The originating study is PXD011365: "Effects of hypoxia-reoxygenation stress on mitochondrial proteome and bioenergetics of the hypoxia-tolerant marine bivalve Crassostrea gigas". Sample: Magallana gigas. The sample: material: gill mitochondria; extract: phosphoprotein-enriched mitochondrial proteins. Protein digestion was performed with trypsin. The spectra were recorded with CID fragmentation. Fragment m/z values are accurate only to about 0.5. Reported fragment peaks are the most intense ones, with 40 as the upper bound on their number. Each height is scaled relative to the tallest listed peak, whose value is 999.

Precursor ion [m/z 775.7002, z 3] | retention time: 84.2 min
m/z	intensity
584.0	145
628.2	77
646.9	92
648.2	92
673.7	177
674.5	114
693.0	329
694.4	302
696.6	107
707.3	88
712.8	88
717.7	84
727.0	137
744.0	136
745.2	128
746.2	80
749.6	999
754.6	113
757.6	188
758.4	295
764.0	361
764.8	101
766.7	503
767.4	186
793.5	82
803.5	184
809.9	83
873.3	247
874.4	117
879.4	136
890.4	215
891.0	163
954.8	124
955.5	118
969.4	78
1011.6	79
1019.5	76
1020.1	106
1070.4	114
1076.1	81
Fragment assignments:
* 707.3 = y6
* 727.0 = y13++
* 745.2 = b7
* 746.2 = b7 isotope
* 809.9 = b15++
* 873.3 = b8
* 874.4 = b8 isotope
* 969.4 = y8
* 1011.6 = b19++
* 1070.4 = y9
* 1076.1 = b20++
Putative peptide: (+57.02)-IPSAVGYQPTLATDM(+15.99)GSMQER
Estimated confidence: 35%
Could also be: none found